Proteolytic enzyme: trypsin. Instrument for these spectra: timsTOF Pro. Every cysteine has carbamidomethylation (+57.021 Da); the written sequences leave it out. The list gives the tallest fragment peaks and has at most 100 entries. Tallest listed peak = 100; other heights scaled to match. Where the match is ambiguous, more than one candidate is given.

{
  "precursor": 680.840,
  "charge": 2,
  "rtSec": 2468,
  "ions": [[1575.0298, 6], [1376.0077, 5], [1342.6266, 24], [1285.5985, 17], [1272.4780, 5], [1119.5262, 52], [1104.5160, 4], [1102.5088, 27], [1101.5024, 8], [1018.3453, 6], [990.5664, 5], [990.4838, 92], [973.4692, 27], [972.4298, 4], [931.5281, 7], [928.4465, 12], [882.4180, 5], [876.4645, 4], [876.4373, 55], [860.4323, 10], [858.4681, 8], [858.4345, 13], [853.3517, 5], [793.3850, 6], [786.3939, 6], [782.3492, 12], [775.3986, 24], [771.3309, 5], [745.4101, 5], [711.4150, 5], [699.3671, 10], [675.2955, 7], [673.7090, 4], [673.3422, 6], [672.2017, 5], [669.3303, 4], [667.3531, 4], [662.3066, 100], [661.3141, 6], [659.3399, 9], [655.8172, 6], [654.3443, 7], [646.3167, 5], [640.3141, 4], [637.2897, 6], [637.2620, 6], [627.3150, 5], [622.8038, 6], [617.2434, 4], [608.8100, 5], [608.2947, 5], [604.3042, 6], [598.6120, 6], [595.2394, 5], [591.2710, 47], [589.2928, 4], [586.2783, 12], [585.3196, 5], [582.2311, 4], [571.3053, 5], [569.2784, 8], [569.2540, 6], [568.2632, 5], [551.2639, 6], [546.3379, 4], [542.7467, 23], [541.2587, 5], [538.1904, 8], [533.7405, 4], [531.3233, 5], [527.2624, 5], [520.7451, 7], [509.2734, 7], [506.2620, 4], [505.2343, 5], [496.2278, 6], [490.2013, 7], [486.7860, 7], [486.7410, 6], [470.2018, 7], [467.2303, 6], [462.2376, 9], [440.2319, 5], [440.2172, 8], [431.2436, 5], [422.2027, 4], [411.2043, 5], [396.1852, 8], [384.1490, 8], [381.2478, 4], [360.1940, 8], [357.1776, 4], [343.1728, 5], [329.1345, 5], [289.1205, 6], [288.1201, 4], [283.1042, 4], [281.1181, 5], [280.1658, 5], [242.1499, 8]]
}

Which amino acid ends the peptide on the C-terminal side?
It is arginine (R).

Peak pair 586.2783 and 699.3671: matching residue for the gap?
The distance between the peaks is 113.0888, which fits the residue mass of leucine or isoleucine (L/I), 113.0841.

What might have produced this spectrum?
GALENTLAETEGR [0.99]

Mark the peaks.
662.3066 is y6, 990.4838 is y9, 876.4373 is y8, 1119.5262 is y10, 591.2710 is y5, 973.4692 is y9-NH3, 1102.5088 is y10-NH3, 775.3986 is y7, 858.4345 is y8-H2O, 586.2783 is b6, 699.3671 is b7, 462.2376 is y4, 1101.5024 is y10-H2O, 242.1499 is b3, 467.2303 is b5-H2O, 551.2639 is y10-H2O++, 569.2540 is b6-NH3, 486.7410 is y9-H2O++, 568.2632 is b6-H2O, 882.4180 is b9-NH3, 343.1728 is y3-H2O, 608.2947 is y11-NH3++, 357.1776 is int LEN, 288.1201 is int TEG

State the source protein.
Si:ch211-156l18.7 (krt94, A0A8C9YBE5, Sander lucioperca), residues 328 to 340.